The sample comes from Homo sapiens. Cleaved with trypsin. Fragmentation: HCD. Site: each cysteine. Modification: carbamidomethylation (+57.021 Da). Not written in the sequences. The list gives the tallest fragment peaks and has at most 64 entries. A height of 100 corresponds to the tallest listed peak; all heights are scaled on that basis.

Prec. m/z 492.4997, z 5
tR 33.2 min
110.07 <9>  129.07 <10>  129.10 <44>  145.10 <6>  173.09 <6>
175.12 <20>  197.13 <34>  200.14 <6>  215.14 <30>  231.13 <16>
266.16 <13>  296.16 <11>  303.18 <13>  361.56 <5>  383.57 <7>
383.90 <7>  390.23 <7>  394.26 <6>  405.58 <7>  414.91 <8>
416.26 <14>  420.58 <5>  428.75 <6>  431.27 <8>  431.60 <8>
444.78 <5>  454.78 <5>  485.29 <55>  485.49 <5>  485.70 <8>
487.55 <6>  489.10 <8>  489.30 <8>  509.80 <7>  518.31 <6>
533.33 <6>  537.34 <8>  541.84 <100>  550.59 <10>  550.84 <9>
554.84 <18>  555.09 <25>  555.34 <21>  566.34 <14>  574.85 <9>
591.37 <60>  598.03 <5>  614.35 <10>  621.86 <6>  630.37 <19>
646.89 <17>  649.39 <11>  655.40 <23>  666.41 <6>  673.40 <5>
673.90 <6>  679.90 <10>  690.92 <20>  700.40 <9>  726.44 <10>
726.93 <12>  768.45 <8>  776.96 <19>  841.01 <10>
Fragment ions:
  110.07 imm H
  145.10 int TA-CO
  173.09 int TA
  175.12 y1
  200.14 int AK
  215.14 a2
  266.16 int KH
  296.16 b3-H2O
  303.18 y2
  361.56 y8³⁺
  394.26 int KHK
  416.26 y3
  428.75 y6²⁺
  444.78 b8-H2O²⁺
  485.29 y7²⁺
  489.10 prec-NH3⁵⁺
  489.30 prec-NH3⁵⁺ isotope
  518.31 y13³⁺
  533.33 y8-NH3²⁺
  541.84 y8²⁺
  566.34 b11-H2O²⁺
  591.37 y9²⁺
  630.37 b12-H2O²⁺
  646.89 y10-NH3²⁺
  649.39 y16³⁺
  655.40 y10²⁺
  679.90 b13-H2O²⁺
  690.92 y11²⁺
  700.40 y5
  726.44 y12²⁺
  726.93 y12²⁺ isotope
  768.45 y13-NH3²⁺
  776.96 y13²⁺
  841.01 y14²⁺
Proposed sequence: EIAAKHKKTAAQVLIRFHIQR 99%
PTMs: none
Molecular formula: C111H188N36O27
Calculated mass: 2457.4445 Da
Mass error: +7.2 ppm
Matched intensity: 63%
Protein match: Aldo-keto reductase family 1 member B10 (AKR1B10, O60218)
Location: 236-256
Precursor neutral mass: 2457.462 Da
Residues whose order the peaks leave open: E1-K5, H6-K7, F17-H18